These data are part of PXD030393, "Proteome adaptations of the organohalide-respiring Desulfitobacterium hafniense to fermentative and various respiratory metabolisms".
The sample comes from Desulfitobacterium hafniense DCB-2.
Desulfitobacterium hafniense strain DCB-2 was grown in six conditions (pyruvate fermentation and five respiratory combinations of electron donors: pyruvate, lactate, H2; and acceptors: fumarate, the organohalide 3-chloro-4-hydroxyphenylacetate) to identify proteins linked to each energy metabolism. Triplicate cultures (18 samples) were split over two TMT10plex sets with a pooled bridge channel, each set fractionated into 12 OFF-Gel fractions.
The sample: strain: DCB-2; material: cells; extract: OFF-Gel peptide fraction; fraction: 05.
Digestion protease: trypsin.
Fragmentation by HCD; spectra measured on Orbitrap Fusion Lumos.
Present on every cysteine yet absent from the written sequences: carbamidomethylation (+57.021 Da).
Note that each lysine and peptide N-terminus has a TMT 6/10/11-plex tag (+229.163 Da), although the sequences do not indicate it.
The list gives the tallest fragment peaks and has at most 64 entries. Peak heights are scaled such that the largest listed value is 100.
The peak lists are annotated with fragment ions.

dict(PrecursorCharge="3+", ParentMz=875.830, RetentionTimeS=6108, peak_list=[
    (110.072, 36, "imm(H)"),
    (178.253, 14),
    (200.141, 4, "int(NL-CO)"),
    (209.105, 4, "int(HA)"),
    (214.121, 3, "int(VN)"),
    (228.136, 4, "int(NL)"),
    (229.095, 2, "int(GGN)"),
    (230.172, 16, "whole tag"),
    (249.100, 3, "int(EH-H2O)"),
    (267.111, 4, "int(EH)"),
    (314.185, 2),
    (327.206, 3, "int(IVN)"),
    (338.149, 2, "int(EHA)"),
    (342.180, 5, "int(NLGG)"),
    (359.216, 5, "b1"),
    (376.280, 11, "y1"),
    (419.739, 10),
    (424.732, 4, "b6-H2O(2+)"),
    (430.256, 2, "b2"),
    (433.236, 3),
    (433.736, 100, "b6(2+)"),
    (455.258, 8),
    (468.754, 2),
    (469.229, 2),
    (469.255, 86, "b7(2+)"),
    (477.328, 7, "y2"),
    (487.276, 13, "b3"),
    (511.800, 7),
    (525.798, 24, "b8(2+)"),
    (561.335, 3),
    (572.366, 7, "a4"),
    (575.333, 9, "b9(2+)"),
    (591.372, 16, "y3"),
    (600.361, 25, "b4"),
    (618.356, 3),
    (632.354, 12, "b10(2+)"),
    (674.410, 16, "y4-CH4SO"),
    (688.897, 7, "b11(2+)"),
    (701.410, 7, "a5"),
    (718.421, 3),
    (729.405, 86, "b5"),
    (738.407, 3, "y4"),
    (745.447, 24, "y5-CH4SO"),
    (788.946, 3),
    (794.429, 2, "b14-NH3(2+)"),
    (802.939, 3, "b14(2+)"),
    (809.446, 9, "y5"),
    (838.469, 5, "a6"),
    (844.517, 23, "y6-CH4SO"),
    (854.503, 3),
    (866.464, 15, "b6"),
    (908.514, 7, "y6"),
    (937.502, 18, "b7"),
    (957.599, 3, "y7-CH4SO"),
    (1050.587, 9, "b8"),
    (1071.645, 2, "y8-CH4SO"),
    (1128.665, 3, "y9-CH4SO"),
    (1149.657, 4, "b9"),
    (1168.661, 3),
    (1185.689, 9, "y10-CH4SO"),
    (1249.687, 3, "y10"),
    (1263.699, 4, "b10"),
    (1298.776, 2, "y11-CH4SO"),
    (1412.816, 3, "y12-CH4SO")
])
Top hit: EAGIEHAIVNLGGNIVAM[+15.9949]NTK (0.99)
Modifications: oxidation on M18
Molecular formula: C108[13C]8H195N29[15N]2O35S
Monoisotopic mass: 2624.4362 Da
Species: Desulfitobacterium hafniense
Stretches of unproven order: G12-N14